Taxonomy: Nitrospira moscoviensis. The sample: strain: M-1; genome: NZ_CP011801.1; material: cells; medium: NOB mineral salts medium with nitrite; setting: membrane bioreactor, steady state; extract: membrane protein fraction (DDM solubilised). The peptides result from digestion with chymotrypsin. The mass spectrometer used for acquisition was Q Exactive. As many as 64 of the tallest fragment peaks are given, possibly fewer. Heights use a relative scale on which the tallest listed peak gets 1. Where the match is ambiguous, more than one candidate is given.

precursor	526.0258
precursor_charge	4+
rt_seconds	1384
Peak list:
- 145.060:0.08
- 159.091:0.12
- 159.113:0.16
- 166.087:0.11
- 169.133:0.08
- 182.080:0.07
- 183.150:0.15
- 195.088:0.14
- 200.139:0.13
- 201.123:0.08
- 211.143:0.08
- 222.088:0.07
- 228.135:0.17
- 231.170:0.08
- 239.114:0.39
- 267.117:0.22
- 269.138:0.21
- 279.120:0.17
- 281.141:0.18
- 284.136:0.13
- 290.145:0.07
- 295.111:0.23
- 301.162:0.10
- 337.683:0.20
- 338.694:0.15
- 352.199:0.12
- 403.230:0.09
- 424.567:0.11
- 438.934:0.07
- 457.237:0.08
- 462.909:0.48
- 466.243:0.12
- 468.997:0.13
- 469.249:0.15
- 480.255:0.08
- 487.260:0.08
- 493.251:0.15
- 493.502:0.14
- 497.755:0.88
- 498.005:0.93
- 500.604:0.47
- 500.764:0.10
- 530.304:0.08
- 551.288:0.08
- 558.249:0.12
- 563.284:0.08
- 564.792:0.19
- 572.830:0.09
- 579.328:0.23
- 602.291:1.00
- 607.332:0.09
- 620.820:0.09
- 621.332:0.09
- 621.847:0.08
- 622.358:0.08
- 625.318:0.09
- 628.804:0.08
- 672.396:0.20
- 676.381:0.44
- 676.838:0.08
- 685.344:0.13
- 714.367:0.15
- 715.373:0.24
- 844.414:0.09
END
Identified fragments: y3 +RDL = 403.23 | y5^2 +RD = 337.68 | y9^2 = 551.29 | y11^3 +ER = 462.91 | y12^3 +L = 500.60 | b2 +SG = 145.06 | b3 +R = 301.16 | b5 +VS = 487.26 | b6 +D = 602.29 | b7 +L = 715.37 | b8 +E = 844.41 | b9^2 +R = 500.76 | b10^2 +Q = 564.79 | b11^2 +L = 621.33 | b13^2 +AD = 714.37 | y10-NH3^2 = 620.82 | y11-NH3^2 = 685.34 | b3-NH3 = 284.14 | b5-H2O = 469.25
Candidate: SGRVSDLERQLADRDRDL
Probability correct: 99%
Mods: none
Theoretical neutral mass: 2100.0672 Da
Explained intensity: 34%
Bond coverage: 11 of 17
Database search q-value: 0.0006
Protein match: Putative Outer membrane protein, OmpA/MotB family (NITMOv2_0198, A0A0K2G6R5)
Organism: Nitrospira moscoviensis
Residues the ladder does not order: S1-G2, V4-S5, A12-D13, R14-D15, R16-L18